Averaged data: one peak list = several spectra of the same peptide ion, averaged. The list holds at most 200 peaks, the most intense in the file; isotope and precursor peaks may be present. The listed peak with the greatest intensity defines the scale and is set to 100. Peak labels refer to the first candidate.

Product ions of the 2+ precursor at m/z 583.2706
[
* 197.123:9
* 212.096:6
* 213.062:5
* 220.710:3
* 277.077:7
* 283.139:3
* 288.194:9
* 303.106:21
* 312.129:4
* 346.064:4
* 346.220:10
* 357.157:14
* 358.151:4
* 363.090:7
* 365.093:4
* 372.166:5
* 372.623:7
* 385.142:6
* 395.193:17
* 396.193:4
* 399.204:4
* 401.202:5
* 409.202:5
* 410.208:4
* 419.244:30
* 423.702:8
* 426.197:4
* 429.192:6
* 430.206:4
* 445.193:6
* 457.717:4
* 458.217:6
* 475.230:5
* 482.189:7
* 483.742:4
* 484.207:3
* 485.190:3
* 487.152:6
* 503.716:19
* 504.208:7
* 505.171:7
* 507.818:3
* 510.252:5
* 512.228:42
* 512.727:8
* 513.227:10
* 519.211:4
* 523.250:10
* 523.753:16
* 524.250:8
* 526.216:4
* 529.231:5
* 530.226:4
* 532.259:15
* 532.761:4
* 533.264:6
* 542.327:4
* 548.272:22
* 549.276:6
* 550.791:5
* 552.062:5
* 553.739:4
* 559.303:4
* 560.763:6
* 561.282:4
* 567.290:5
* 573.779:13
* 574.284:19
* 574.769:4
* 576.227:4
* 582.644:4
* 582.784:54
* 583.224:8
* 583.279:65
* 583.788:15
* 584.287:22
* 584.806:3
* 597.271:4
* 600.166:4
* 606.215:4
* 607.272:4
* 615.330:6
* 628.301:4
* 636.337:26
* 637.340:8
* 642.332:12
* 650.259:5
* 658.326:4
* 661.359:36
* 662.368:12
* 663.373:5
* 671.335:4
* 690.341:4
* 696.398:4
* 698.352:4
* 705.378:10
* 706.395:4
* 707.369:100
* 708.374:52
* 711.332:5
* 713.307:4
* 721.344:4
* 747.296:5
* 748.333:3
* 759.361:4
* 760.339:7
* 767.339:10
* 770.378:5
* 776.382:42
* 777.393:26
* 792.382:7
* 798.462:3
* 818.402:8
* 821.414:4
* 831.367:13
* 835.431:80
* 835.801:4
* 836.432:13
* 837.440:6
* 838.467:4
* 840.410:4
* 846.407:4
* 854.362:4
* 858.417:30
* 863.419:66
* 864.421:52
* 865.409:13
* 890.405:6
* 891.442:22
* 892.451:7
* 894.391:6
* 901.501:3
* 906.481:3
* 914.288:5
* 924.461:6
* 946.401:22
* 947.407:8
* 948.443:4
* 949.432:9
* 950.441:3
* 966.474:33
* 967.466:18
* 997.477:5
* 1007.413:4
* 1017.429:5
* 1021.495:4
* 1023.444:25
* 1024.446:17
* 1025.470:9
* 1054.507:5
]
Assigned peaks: 288.194: y2 +IR, 419.244: y3 +M, 548.272: y4 +E, 661.359: y5 +L, 776.382: y6 +D, 863.419: y7 +S, 1023.444: y8 +C(+57.02), 512.228: y8^2+, 303.106: b3 +AAC(+57.02), 505.171: b5 +SD, 747.296: b7 +LE, 759.361: y6-17, 846.407: y7-17, 423.702: y7-17^2+, 503.716: y8-17^2+, 487.152: b5-18, 574.769: precursor-17^2+, 358.151: int(DLE), 363.090: int(C(+57.02)SD), 445.193: int(SDLE), 512.727: y8^2+ 13C, 549.276: y4 13C, 662.368: y5 13C, 663.373: y5 13C2, 777.393: y6 13C, 864.421: y7 13C, 1024.446: y8 13C
Best candidate: AAC(+57.02)SDLEMIR - very strong
PTMs: carbamidomethylation on C3
Residues the ladder does not order: I9-R10

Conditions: The sample analysed here came from Zea mays. Precursors were fragmented using CID.